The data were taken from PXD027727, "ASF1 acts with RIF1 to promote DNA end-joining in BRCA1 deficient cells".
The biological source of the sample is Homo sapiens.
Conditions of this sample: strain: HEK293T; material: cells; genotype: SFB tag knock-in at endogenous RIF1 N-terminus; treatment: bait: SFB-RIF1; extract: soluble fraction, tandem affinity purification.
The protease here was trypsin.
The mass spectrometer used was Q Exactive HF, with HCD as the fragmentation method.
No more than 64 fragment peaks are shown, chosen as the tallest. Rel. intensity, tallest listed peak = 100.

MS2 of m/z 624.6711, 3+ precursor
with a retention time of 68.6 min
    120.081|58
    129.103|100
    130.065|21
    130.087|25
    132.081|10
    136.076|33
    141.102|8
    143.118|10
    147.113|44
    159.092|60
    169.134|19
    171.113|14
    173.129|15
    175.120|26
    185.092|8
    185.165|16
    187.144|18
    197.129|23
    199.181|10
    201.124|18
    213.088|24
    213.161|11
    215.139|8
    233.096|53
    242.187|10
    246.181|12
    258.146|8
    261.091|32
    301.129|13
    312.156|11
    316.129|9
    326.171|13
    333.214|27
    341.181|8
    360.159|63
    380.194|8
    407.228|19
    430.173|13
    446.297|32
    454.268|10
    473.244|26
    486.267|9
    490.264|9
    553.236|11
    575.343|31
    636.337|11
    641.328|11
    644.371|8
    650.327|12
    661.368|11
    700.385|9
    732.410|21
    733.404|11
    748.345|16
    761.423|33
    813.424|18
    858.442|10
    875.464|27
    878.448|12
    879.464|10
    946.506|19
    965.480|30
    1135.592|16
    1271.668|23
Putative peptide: M(+15.99)P(+15.99)VIKPDIANWELSVK
Certainty: very likely, 90%
Modifications: oxidation on M1 and oxidation on P2 | Chemical formula: C85H138N20O25S | Theoretical neutral mass: 1870.9863 Da | Matched intensity: 64% | Cleavages seen: 13 of 15 | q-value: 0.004 | Source protein: Propionyl-CoA carboxylase alpha chain, mitochondrial (PCCA, P05165) | Protein positions: 549-564 | Measured neutral mass: 1870.991 Da | Residues whose order the peaks leave open: M1-P2, P6-D7
Identified fragments: y1-H2O (129.10) | y1-NH3 (130.09) | y1 (147.11) | imm W (159.09) | internal-LS-CO (173.13) | internal-PD-CO (185.09) | internal-VI-CO (185.17) | internal-LS (201.12) | internal-PD (213.09) | internal-VI (213.16) | y4-NH3++ (215.14) | a2 (233.10) | internal-IK (242.19) | y2 (246.18) | b2 (261.09) | internal-NW (301.13) | internal-WE (316.13) | internal-PDI (326.17) | y3 (333.21) | internal-KPD (341.18) | b3 (360.16) | internal-NWE (430.17) | y4 (446.30) | internal-IKPD (454.27) | b4 (473.24) | b9-H2O++ (490.26) | y5 (575.34) | y11++ (636.34) | y12++ (700.39) | y6 (761.42) | b7 (813.42) | y7-NH3 (858.44) | y7 (875.46) | y8 (946.51) | y11 (1271.67)